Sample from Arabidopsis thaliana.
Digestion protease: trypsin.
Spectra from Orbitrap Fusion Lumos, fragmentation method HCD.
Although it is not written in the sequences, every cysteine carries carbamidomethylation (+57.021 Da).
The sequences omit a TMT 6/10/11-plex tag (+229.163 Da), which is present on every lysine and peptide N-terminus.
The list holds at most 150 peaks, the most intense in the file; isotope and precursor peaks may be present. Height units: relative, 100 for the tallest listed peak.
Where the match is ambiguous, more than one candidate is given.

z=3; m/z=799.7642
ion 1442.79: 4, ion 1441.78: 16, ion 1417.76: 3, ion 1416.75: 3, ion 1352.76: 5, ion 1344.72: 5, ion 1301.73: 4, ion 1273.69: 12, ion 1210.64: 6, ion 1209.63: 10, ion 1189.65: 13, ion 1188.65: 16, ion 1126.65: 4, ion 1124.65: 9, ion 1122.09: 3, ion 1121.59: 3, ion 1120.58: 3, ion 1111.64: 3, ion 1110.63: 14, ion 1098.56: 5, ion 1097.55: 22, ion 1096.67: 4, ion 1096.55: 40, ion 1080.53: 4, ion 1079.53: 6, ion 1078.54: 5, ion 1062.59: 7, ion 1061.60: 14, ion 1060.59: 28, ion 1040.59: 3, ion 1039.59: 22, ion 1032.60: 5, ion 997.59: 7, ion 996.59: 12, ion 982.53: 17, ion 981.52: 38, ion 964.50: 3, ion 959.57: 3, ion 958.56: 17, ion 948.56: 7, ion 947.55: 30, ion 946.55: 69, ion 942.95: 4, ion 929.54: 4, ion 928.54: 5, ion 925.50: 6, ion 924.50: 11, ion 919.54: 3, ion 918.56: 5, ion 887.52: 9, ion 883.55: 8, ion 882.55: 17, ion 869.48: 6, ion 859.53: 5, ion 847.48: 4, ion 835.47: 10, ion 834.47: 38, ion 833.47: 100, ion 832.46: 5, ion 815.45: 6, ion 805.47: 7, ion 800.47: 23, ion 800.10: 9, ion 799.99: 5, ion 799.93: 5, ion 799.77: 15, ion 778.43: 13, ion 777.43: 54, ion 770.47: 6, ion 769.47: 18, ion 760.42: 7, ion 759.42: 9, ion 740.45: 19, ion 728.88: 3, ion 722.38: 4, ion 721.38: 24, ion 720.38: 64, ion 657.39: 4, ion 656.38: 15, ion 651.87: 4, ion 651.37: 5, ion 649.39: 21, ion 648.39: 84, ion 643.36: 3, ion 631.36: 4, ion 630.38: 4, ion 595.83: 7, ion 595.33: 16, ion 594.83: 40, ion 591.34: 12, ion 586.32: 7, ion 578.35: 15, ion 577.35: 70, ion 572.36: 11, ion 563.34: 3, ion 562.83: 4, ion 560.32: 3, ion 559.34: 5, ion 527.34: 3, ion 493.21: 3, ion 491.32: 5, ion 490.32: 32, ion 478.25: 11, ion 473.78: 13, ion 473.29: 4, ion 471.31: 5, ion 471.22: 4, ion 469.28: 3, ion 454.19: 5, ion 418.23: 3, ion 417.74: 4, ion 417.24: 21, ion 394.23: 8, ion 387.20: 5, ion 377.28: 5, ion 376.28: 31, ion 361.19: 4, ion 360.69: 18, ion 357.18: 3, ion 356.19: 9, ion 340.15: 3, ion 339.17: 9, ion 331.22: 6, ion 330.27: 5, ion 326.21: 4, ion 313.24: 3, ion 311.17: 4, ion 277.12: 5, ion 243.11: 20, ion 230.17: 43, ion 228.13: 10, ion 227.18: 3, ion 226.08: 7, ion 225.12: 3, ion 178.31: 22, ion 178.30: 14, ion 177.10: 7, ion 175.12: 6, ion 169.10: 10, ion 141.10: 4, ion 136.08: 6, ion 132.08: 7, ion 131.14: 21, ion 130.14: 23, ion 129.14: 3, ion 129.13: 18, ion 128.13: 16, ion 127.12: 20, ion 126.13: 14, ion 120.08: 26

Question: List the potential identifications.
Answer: TM[+15.9949]LELLNQLDGFEASNK [very high, 99%]

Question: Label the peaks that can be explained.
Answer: 120.08 [immonium F], 126.13 [reporter], 127.12 [reporter], 128.13 [reporter], 129.13 [reporter], 129.14 [reporter], 130.14 [reporter], 131.14 [reporter], 227.18 [internal LL], 228.13 [internal LN], 230.17 [whole tag], 243.11 [internal NQ], 277.12 [internal FE], 331.22 [b1], 356.19 [internal LNQ], 357.18 [internal QLD], 376.28 [y1], 377.28 [y1 isotope], 469.28 [internal LLNQ], 471.22 [internal NQLD], 473.29 [y2-NH3], 478.25 [b2], 490.32 [y2], 491.32 [y2 isotope], 527.34 [b3-CH4SO], 559.34 [y3-H2O], 560.32 [y3-NH3], 577.35 [y3], 578.35 [y3 isotope], 591.34 [b3], 630.38 [y4-H2O], 631.36 [y4-NH3], 648.39 [y4], 649.39 [y4 isotope], 656.38 [b4-CH4SO], 657.39 [b4-CH4SO isotope], 720.38 [b4], 721.38 [b4 isotope], 722.38 [b4 2nd isotope], 759.42 [y5-H2O], 760.42 [y5-H2O isotope], 769.47 [b5-CH4SO], 770.47 [b5-CH4SO isotope], 777.43 [y5], 778.43 [p-CH4SO+++], 799.77 [p+++], 800.10 [p+++ isotope], 805.47 [a5], 815.45 [b5-H2O], 833.47 [b5], 834.47 [b5 isotope], 835.47 [b5 2nd isotope], 882.55 [b6-CH4SO], 883.55 [b6-CH4SO isotope], 918.56 [a6], 924.50 [y6], 925.50 [y6 isotope], 928.54 [b6-H2O], 929.54 [b6-H2O isotope], 946.55 [b6], 947.55 [b6 isotope], 948.56 [b6 2nd isotope], 964.50 [y7-NH3], 981.52 [y7], 982.53 [y7 isotope], 996.59 [b7-CH4SO], 997.59 [b7-CH4SO isotope], 1032.60 [a7], 1060.59 [b7], 1061.60 [b7 isotope], 1062.59 [b7 2nd isotope], 1078.54 [y8-H2O], 1079.53 [y8-NH3], 1080.53 [y8-NH3 isotope], 1096.55 [y8], 1097.55 [y8 isotope], 1098.56 [y8 2nd isotope], 1124.65 [b8-CH4SO], 1188.65 [b8], 1189.65 [b8 isotope], 1209.63 [y9], 1210.64 [y9 isotope], 1301.73 [b9], 1352.76 [b10-CH4SO], 1416.75 [b10], 1417.76 [b10 isotope]

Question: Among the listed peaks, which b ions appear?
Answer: b1, b2, b3, b4, b5, b6, b7, b8, b9 and b10.

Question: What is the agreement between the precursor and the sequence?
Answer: The calculated value is m/z 799.7627, and the resulting error is +1.9 ppm.

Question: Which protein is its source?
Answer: 26S proteasome regulatory subunit 8 homolog A (RPT6A, Q9C5U3), residues 285 to 301; number of other genes with the same peptide: 2.

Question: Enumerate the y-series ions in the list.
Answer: y1, y2, y3, y4, y5, y6, y7, y8 and y9.